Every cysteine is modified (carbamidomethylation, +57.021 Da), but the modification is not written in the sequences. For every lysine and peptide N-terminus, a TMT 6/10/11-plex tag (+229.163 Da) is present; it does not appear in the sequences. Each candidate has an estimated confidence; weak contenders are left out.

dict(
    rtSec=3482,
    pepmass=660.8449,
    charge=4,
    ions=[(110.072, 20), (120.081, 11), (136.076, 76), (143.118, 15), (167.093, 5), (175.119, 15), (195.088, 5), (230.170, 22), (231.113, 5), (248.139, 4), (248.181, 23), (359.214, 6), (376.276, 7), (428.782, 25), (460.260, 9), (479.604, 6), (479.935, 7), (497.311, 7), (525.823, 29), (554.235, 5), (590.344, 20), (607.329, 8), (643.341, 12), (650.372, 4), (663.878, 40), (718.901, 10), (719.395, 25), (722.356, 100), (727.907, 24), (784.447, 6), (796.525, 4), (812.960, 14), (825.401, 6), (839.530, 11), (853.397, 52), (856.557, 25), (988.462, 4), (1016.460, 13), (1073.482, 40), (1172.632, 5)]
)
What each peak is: 110.07: H immonium, 120.08: F immonium, 136.08: Y immonium, 167.09: int(GH-CO), 175.12: y1, 195.09: int(GH), 230.17: intact tag, 359.21: b1, 428.78: y5++, 460.26: b2, 497.31: y6++, 525.82: y7++, 590.34: y8++, 607.33: b3, 663.88: y9++, 718.90: y10-H2O++, 719.40: y10-NH3++, 722.36: b4, 727.91: y10++, 784.45: y11++, 812.96: y12++, 825.40: a5, 839.53: y5-NH3, 853.40: b5, 856.56: y5, 988.46: a6, 1016.46: b6, 1073.48: b7
Peptide candidates: {"ETFDMYGIQFEGHPNLKR": "confident"}
Elemental formula: C114[13C]8H184N28[15N]2O33S | Calculated monoisotopic mass: 2639.3572 Da | Matched intensity: 87% | Bonds covered: 14 of 17 | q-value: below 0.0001 | Observed mass: 2639.350 Da | Residues the ladder does not order: P14-K17

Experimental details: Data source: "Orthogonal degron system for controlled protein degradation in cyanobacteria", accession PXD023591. Taxonomy: Synechococcus elongatus PCC 7942 = FACHB-805. Sample details: strain: PCC 7942; method: TMT labelling, nanoLC-MS/MS Q Exactive HF-X, HCD DDA; mixed conditions: uninduced, 2 h induced, 4 h induced degron system (3 replicates each). The digestion used trypsin.